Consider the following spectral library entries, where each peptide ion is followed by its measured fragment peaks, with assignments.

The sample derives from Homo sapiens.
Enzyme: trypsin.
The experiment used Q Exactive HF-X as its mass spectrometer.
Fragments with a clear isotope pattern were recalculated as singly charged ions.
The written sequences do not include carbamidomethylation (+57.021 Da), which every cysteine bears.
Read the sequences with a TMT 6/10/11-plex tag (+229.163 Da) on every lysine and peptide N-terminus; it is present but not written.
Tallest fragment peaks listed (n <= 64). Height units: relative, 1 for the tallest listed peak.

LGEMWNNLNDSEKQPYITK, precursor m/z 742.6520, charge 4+
102.06 (Intensität 0.06) <immonium E>
104.05 (Intensität 0.06) <immonium M>
110.07 (Intensität 0.13)
120.08 (Intensität 0.29)
136.08 (Intensität 0.12) <immonium Y>
159.09 (Intensität 0.60) <immonium W>
173.15 (Intensität 0.06)
175.12 (Intensität 0.06)
187.07 (Intensität 0.06) <int(GE)>
187.09 (Intensität 0.07)
200.14 (Intensität 0.06)
212.10 (Intensität 0.11)
229.09 (Intensität 0.06) <int(NN)>
230.17 (Intensität 1.00) <whole tag>
233.13 (Intensität 0.18) <int(PY-CO)>
261.12 (Intensität 0.12) <int(PY)>
274.10 (Intensität 0.07)
284.10 (Intensität 0.09)
301.13 (Intensität 0.06) <int(WN)>
313.24 (Intensität 0.06)
343.26 (Intensität 0.11) <b1>
376.28 (Intensität 0.61) <y1>
400.28 (Intensität 0.07) <b2>
463.31 (Intensität 0.20)
477.32 (Intensität 0.56) <y2>
486.33 (Intensität 0.07) <int(KQ)>
489.36 (Intensität 0.06)
501.32 (Intensität 0.09) <a3>
529.32 (Intensität 0.59) <b3>
550.34 (Intensität 0.38)
590.41 (Intensität 0.32) <y3>
604.33 (Intensität 0.12)
632.37 (Intensität 0.13) <a4>
660.36 (Intensität 0.72) <b4>
681.38 (Intensität 0.26)
691.37 (Intensität 0.11)
702.40 (Intensität 0.06) <int(SEKQ)>
744.39 (Intensität 0.09)
753.47 (Intensität 0.13) <y4>
762.40 (Intensität 0.12)
794.47 (Intensität 0.09)
803.41 (Intensität 0.07)
818.44 (Intensität 0.13) <a5>
846.44 (Intensität 0.26) <b5>
850.53 (Intensität 0.41) <y5>
876.45 (Intensität 0.60)
931.47 (Intensität 0.09)
960.48 (Intensität 0.19) <b6>
980.53 (Intensität 0.06)
989.53 (Intensität 0.54)
1057.50 (Intensität 0.12) <b7-NH3>
1074.53 (Intensität 0.26) <b7>
1088.60 (Intensität 0.20)
1138.60 (Intensität 0.06)
1159.63 (Intensität 0.06)
1335.84 (Intensität 0.10) <y7>
1551.92 (Intensität 0.17) <y9>
1666.95 (Intensität 0.09) <y10>
1763.97 (Intensität 0.07) <y11-NH3>
1780.99 (Intensität 0.23) <y11>
2092.30 (Intensität 0.07)
2649.55 (Intensität 0.06)
2835.61 (Intensität 0.06)
2891.63 (Intensität 0.11)
Chance of being right: 0.99

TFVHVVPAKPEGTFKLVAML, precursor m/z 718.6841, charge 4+
104.05 (Intensität 0.03) <immonium M>
110.07 (Intensität 0.70) <immonium H>
120.08 (Intensität 0.04) <immonium F>
136.08 (Intensität 0.02)
173.15 (Intensität 0.02)
175.09 (Intensität 0.02)
175.12 (Intensität 0.03)
187.14 (Intensität 0.07)
215.14 (Intensität 0.03)
230.17 (Intensität 0.27) <whole tag>
263.14 (Intensität 0.02) <y2>
313.25 (Intensität 0.03)
331.22 (Intensität 0.04) <b1>
376.28 (Intensität 0.03)
429.30 (Intensität 0.02) <int(AK)>
457.30 (Intensität 0.04)
478.29 (Intensität 0.18) <b2>
498.36 (Intensität 0.03)
526.36 (Intensität 0.12) <int(PAK)>
549.36 (Intensität 0.08) <a3>
577.36 (Intensität 0.68) <b3>
625.43 (Intensität 0.03) <int(VPAK)>
670.43 (Intensität 0.04)
686.42 (Intensität 0.09) <a4>
714.42 (Intensität 1.00) <b4>
752.45 (Intensität 0.02) <int(PAKPE)>
785.49 (Intensität 0.03) <a5>
813.48 (Intensität 0.16) <b5>
814.01 (Intensität 0.06)
884.56 (Intensität 0.02) <a6>
889.50 (Intensität 0.04) <int(PEGTFK)>
912.56 (Intensität 0.02) <b6>
1002.59 (Intensität 0.03)
1101.66 (Intensität 0.03)
1172.69 (Intensität 0.02)
1225.67 (Intensität 0.02)
1386.86 (Intensität 0.02)
1414.85 (Intensität 0.12)
1434.83 (Intensität 0.05) <y11>
1467.80 (Intensität 0.02)
1499.94 (Intensität 0.04)
1513.92 (Intensität 0.02)
1527.94 (Intensität 0.16)
1599.01 (Intensität 0.04)
1629.01 (Intensität 0.03)
1698.04 (Intensität 0.10)
1726.07 (Intensität 0.03)
1792.09 (Intensität 0.02) <y12>
1797.11 (Intensität 0.01)
1797.15 (Intensität 0.02)
1803.05 (Intensität 0.02)
1806.06 (Intensität 0.02)
1821.17 (Intensität 0.02)
1829.08 (Intensität 0.03)
1932.24 (Intensität 0.02)
1960.18 (Intensität 0.17) <y14>
2059.25 (Intensität 0.03) <y15>
2155.40 (Intensität 0.06)
2349.33 (Intensität 0.02)
2440.50 (Intensität 0.08)
2538.55 (Intensität 0.02) <b17>
2769.77 (Intensität 0.02)
2854.82 (Intensität 0.02)
2871.81 (Intensität 0.02)
Chance of being right: 0.99